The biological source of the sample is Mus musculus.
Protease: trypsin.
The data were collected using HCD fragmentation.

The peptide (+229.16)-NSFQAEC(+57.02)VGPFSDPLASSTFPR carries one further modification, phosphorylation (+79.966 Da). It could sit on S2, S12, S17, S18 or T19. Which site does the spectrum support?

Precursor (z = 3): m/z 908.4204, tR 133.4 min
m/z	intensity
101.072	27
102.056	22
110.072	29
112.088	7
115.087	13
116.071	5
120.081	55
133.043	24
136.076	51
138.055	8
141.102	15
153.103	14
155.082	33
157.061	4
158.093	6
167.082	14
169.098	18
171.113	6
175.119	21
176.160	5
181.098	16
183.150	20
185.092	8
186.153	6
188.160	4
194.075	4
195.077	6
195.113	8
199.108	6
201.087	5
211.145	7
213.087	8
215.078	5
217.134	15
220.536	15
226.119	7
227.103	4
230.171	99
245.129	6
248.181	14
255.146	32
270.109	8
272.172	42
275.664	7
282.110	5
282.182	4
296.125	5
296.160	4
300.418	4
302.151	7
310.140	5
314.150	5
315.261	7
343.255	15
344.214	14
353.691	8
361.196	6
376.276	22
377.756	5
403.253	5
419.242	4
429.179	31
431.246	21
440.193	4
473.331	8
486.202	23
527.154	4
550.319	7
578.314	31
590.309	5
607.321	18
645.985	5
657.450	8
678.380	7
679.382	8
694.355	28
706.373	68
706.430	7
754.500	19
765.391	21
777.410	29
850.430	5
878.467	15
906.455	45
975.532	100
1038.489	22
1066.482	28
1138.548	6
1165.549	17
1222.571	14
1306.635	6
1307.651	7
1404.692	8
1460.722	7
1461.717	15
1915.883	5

S12 fits y6 at 694.355, y7 at 765.391 and y9 at 975.532; the alternative, S17, fails to. With the modification on S12 there is a fit to y6 at 694.355, y7 at 765.391 and y9 at 975.532; with it on S18 there is not. y6 at 694.355, y7 at 765.391 and y9 at 975.532: consistent with S12, not with T19. The modification sits at S12, so the peptide is (+229.16)-NSFQAEC(+57.02)VGPFS(+79.97)DPLASSTFPR.

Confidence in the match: high
Assigned peaks: 975.532 y9, 230.171 intact tag, 706.373 b4, 120.081 immonium F, 906.455 b6, 272.172 y2, 155.082 int. GP, 255.146 y2-NH3, 578.314 b3, 777.410 b5, 694.355 y6, 1066.482 b7, 101.072 immonium Q, 133.043 immonium C(cam), 102.056 immonium E, 1038.489 a7, 175.119 y1, 431.246 b2, 765.391 y7, 183.150 int. PL-CO, 607.321 y5, 1165.549 b8, 217.134 int. PF-CO, 878.467 y8, 344.214 b1, 1222.571 b9, 185.092 int. DP-CO, 213.087 int. DP, 550.319 a3, 1460.722 y14-H3PO4, 112.088 immonium R-NH3, 302.151 int. GPF, 211.145 int. PL, 678.380 a4, 1306.635 y12-H3PO4, 245.129 int. PF, 158.093 y1-NH3, 201.087 int. AE, 403.253 a2, 527.154 int. PFS(+79.97)D, 282.182 int. PLA, 419.242 y3